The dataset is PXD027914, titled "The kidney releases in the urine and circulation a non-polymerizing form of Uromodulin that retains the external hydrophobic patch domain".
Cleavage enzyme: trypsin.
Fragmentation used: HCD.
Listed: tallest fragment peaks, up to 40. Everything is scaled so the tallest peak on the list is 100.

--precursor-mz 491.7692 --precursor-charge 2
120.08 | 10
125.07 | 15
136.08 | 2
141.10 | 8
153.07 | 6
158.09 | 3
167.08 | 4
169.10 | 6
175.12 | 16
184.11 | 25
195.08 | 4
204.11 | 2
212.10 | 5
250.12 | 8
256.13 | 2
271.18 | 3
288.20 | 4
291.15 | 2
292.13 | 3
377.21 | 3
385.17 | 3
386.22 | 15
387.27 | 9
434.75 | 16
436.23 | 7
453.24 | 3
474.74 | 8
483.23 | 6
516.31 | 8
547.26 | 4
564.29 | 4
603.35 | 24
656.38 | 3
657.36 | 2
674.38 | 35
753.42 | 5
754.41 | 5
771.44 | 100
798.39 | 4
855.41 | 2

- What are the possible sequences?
  NPPASEVLR (0.99)

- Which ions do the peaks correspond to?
  141.10: int PA-CO
158.09: y(1)-NH3
169.10: int PA
175.12: y(1)
184.11: a(2)
195.08: b(2)-NH3
212.10: b(2)
256.13: int PAS
271.18: y(2)-NH3
288.20: y(2)
291.15: b(3)-H2O
292.13: b(3)-NH3
377.21: y(7)-H2O++
386.22: y(7)++
387.27: y(3)
434.75: y(8)++
516.31: y(4)
603.35: y(5)
656.38: y(6)-H2O
657.36: y(6)-NH3
674.38: y(6)
753.42: y(7)-H2O
754.41: y(7)-NH3
771.44: y(7)

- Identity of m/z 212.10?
  That's b(2) at m/z 212.10, in other words the first 2 residues (NP), charge 1+.